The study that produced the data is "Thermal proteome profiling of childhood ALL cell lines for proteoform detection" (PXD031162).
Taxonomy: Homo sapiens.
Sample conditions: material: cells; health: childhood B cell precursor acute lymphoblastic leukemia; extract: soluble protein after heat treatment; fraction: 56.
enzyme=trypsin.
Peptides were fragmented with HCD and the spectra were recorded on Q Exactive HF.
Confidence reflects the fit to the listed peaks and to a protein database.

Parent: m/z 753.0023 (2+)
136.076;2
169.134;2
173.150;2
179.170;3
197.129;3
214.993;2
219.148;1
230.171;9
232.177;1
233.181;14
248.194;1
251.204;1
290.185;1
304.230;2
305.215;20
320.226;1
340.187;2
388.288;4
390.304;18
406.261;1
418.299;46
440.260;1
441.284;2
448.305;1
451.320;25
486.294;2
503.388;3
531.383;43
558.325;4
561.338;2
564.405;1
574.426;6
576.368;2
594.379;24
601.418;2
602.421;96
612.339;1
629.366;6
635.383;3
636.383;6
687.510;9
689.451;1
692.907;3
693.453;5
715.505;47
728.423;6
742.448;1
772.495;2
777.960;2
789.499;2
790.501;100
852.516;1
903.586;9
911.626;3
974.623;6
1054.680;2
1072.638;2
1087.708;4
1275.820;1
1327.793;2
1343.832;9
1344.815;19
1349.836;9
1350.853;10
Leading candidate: [TMTpro]-LLAIPVE[Methyl]K[TMTpro]
Estimated probability: 90%
Close rivals: n/a
Chemical formula: C59[13C]14H127N11[15N]4O17
Monoisotopic mass: 1503.9885 Da
Bonds covered: 7 of 7
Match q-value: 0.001
Organism: Homo sapiens
Order not shown by the fragments: none
Marked peaks:
136.076;2 ?
169.134;2 internal PV-CO
173.150;2 ?
179.170;3 ?
197.129;3 internal PV
214.993;2 ?
219.148;1 ?
230.171;9 ?
232.177;1 ?
233.181;14 ?
248.194;1 ?
251.204;1 ?
290.185;1 ?
304.230;2 ?
305.215;20 whole tag
320.226;1 ?
340.187;2 internal PVE[Methyl]
388.288;4 ?
390.304;18 a1
406.261;1 ?
418.299;46 b1
440.260;1 ?
441.284;2 ?
448.305;1 ?
451.320;25 y1
486.294;2 ?
503.388;3 a2
531.383;43 b2
558.325;4 ?
561.338;2 ?
564.405;1 ?
574.426;6 a3
576.368;2 y2-H2O
594.379;24 y2
601.418;2 ?
602.421;96 b3
612.339;1 ?
629.366;6 ?
635.383;3 ?
636.383;6 ?
687.510;9 a4
689.451;1 ?
692.907;3 ?
693.453;5 y3
715.505;47 b4
728.423;6 ?
742.448;1 ?
772.495;2 y4-H2O
777.960;2 ?
789.499;2 ?
790.501;100 y4
852.516;1 ?
903.586;9 y5
911.626;3 b6
974.623;6 y6
1054.680;2 b7
1072.638;2 ?
1087.708;4 y7
1275.820;1 ?
1327.793;2 ?
1343.832;9 ?
1344.815;19 ?
1349.836;9 ?
1350.853;10 ?